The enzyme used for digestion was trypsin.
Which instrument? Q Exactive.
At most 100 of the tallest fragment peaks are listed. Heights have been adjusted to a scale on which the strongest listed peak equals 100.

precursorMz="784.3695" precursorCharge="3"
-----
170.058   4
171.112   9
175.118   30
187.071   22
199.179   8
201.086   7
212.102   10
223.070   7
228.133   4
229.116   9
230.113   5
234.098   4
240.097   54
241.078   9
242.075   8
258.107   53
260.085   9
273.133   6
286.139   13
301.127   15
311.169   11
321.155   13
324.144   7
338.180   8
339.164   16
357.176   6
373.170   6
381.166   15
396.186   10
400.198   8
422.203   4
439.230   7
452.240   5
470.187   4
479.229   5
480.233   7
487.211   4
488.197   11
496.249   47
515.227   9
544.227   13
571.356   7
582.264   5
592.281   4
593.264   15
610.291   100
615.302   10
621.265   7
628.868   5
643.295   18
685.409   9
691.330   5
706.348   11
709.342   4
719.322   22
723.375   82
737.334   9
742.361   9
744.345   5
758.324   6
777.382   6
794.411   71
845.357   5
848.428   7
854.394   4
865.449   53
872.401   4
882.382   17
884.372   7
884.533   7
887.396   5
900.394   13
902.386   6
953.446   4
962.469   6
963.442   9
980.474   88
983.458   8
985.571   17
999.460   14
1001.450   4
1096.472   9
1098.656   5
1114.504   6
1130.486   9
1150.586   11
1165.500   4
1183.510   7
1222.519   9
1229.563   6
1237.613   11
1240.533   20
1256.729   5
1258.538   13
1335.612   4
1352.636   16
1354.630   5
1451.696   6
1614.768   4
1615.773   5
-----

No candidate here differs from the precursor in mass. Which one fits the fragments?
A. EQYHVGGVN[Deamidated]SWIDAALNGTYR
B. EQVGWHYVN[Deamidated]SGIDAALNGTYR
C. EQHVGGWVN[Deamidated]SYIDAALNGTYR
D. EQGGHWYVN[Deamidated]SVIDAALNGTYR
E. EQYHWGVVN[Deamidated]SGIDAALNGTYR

Candidate B: EQVGWHYVN[Deamidated]SGIDAALNGTYR. A count of matched b and y ions gives 11 for A, 20 for B, 11 for C, 11 for D and 18 for E.

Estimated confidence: 99%
Annotated peaks: 175.118 y1, 338.180 y2, 439.230 y3, 496.249 y4, 610.291 y5, 723.375 y6, 794.411 y7, 865.449 y8, 980.474 y9, 1150.586 y11, 1237.613 y12, 1352.636 y13, 1451.696 y14, 1614.768 y15, 258.107 b2, 357.176 b3, 737.334 b6, 900.394 b7, 999.460 b8, 1258.538 b11, 321.155 y2-NH3, 422.203 y3-NH3, 592.281 y5-H2O, 593.264 y5-NH3, 706.348 y6-NH3, 777.382 y7-NH3, 848.428 y8-NH3, 962.469 y9-H2O, 963.442 y9-NH3, 1335.612 y13-NH3, 240.097 b2-H2O, 241.078 b2-NH3, 339.164 b3-H2O, 396.186 b4-H2O, 582.264 b5-H2O, 719.322 b6-H2O, 882.382 b7-H2O, 1096.472 b9-H2O, 1183.510 b10-H2O, 1240.533 b11-H2O, 621.265 b11-NH3(2+), 230.113 a2, 709.342 a6, 872.401 a7, 171.112 int GI, 187.071 int DA, 228.133 int QV, 229.116 int ID, 242.075 int N[Deamidated]SG-H2O, 260.085 int N[Deamidated]SG, 273.133 int HY-CO, 286.139 int GID, 301.127 int HY, 324.144 int WH, 373.170 int N[Deamidated]SGI, 381.166 int GWH, 400.198 int HYV, 480.233 int VGWH, 544.227 int GWHY, 1615.773 y15 13C